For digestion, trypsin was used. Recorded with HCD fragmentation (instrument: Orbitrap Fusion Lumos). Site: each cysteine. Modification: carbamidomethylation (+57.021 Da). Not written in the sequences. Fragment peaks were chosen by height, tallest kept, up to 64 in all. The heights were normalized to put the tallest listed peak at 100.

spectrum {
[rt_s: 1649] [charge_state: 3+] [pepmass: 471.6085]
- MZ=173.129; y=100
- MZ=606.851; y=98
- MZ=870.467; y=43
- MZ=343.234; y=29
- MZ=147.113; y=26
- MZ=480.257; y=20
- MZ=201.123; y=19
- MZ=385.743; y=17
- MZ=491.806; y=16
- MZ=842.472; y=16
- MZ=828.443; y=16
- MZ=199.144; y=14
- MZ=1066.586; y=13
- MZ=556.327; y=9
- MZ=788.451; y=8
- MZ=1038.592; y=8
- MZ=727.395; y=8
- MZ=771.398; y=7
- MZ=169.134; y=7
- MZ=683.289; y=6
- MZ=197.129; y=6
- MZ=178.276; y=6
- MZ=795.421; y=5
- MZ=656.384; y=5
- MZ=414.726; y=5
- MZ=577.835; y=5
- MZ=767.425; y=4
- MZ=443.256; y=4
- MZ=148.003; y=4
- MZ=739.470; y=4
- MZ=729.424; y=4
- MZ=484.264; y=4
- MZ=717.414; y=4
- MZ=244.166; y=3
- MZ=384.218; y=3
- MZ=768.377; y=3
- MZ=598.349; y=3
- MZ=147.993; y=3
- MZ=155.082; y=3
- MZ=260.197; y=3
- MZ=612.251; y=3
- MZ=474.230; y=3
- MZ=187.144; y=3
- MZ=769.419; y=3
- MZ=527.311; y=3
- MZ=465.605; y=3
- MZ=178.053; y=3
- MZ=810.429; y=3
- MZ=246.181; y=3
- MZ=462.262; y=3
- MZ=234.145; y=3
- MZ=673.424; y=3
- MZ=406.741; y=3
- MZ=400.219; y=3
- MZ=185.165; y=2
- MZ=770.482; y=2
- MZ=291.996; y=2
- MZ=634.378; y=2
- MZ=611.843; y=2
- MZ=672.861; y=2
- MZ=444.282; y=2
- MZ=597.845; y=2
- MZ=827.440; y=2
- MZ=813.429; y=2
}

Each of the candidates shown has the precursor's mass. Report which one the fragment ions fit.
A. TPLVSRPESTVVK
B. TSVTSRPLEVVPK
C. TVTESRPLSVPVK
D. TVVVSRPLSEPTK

C; TVTESRPLSVPVK.

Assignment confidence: near certain
Ions assigned: 173.129 (a2+); 606.851 (y11++); 343.234 (y3+); 147.113 (y1+); 201.123 (b2+); 491.806 (y9++); 556.327 (y10++); 771.398 (b7+); 169.134 (int. VP-CO); 197.129 (int. VP); 656.384 (y12++); 739.470 (y7+); 598.349 (y11-H2O++ M+1); 474.230 (int. TESR); 465.605 (precursor-H2O+++); 246.181 (y2+); 597.845 (y11-H2O++)